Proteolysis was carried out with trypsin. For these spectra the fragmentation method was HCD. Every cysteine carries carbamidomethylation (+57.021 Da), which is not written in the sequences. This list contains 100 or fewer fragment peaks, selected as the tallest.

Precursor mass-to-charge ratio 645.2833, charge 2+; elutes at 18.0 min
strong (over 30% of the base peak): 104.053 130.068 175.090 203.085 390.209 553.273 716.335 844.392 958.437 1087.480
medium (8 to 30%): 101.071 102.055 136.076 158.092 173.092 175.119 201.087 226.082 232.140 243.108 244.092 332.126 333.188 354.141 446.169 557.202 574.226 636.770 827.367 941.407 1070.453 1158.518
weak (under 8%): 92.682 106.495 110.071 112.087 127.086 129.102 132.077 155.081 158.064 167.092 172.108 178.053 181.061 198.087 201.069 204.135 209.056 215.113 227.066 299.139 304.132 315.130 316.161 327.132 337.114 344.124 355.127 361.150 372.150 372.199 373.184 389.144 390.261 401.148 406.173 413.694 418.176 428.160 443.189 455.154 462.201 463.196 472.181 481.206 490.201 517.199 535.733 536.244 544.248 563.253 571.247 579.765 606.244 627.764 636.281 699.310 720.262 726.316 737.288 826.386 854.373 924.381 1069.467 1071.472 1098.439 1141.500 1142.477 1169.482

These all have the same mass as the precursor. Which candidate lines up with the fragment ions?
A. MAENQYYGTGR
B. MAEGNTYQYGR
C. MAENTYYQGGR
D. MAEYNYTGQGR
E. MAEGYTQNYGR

Answer: A
Ion matches (b and y): 17 for A, 10 for B, 11 for C, 9 for D and 10 for E.

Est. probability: 0.99
Assigned peaks: 553.273 is y5 | 716.335 is y6 | 175.090 is a2 | 390.209 is y4 | 203.085 is b2 | 104.053 is immonium M | 958.437 is y8 | 1087.480 is y9 | 844.392 is y7 | 332.126 is b3 | 232.140 is y2 | 243.108 is NQ internal | 1158.518 is y10 | 175.119 is y1 | 226.082 is EN-H2O internal | 102.055 is immonium E | 201.087 is AE internal | 827.367 is y7-NH3 | 136.076 is immonium Y | 446.169 is b4 | 1070.453 is y9-NH3 | 636.770 is p-NH3²⁺ | 354.141 is ENQ-H2O internal | 557.202 is b5-NH3 | 941.407 is y8-NH3 | 101.071 is immonium Q | 158.092 is y1-NH3 | 333.188 is y3 | 574.226 is b5 | 244.092 is EN internal | 173.092 is AE-CO internal | 372.150 is ENQ internal | 536.244 is y5-NH3 | 1069.467 is y9-H2O | 315.130 is AEN internal | 215.113 is y2-NH3 | 544.248 is y9²⁺ | 373.184 is y4-NH3 | 112.087 is immonium R-NH3 | 720.262 is b6-NH3 | 406.173 is NQY internal | 699.310 is y6-NH3 | 636.281 is p-H2O²⁺ | 579.765 is y10²⁺ | 413.694 is y7-H2O²⁺ | 316.161 is y3-NH3 | 299.139 is YY-CO internal | 535.733 is y9-NH3²⁺ | 571.247 is y10-NH3²⁺ | 737.288 is b6 | 443.189 is AENQ internal | 826.386 is y7-H2O | 418.176 is a4 | 304.132 is a3 | 372.199 is y4-H2O | 428.160 is b4-H2O | 327.132 is YY internal